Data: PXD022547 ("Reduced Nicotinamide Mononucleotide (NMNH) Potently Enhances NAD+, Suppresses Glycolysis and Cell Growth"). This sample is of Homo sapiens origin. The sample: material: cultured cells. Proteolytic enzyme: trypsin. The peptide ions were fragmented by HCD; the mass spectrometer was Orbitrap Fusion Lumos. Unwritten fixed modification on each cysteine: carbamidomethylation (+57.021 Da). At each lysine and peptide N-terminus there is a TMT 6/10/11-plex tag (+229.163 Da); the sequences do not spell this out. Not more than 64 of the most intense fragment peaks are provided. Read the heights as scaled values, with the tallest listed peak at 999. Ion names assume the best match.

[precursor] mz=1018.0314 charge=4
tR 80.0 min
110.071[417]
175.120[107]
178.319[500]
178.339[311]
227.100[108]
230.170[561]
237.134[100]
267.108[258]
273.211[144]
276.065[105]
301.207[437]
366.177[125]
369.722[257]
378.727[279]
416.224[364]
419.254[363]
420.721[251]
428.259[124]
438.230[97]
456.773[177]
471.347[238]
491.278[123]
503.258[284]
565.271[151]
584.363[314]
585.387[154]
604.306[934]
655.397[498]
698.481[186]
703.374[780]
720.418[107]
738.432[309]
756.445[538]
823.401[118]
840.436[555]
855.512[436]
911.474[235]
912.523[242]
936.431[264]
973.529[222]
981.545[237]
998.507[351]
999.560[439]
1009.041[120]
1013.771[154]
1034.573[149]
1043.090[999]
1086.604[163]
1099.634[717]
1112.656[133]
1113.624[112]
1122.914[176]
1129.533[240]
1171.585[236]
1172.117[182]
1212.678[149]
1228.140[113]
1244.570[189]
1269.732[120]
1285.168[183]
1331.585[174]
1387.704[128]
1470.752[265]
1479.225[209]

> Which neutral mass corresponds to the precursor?
The neutral mass is 4068.096 Da, from (m/z − 1.00728) × 4.

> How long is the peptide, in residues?
The peptide has 35 residues.

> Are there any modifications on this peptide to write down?
No, none to report.

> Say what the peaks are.
m/z 110.071: imm H
m/z 175.120: y1
m/z 230.170: whole tag
m/z 237.134: internal-HV
m/z 273.211: a1
m/z 276.065: internal-CD
m/z 301.207: b1
m/z 416.224: y4
m/z 420.721: y8++
m/z 471.347: internal-LK
m/z 503.258: y5
m/z 565.271: y11++
m/z 584.363: b4
m/z 585.387: internal-NLK
m/z 604.306: y6
m/z 655.397: b5
m/z 698.481: internal-LNLK
m/z 703.374: y7
m/z 738.432: b6-H2O
m/z 756.445: b6
m/z 823.401: y8-NH3
m/z 840.436: y8
m/z 855.512: b7
m/z 911.474: y9
m/z 912.523: b8
m/z 936.431: y18++
m/z 981.545: b9-H2O
m/z 998.507: y10
m/z 999.560: b9
m/z 1013.771: precursor-NH3++++
m/z 1034.573: b16-NH3++
m/z 1043.090: b16++
m/z 1099.634: b17++
m/z 1112.656: b10
m/z 1122.914: b28+++
m/z 1129.533: y11
m/z 1171.585: y20++
m/z 1212.678: b19++
m/z 1228.140: y21++
m/z 1244.570: y12
m/z 1285.168: y22++
m/z 1331.585: y13
m/z 1387.704: b12
m/z 1479.225: y25++

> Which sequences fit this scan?
APSVATVGSICDLNLKIPEINSSDMSAHVTSPSGR
Confidence: 99%

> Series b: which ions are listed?
b1, b4, b5, b6, b7, b8, b9, b10, b12, b16, b17, b19 and b28.

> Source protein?
Filamin-B (FLNB, O75369), residues 2105 to 2139.

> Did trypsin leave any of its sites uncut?
The count is 1, after K16.

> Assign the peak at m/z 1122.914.
m/z: 1122.914 | Ion: b28+++ | Description: the first 28 residues (APSVATVGSICDLNLKIPEINSSDMSAH), charge 3+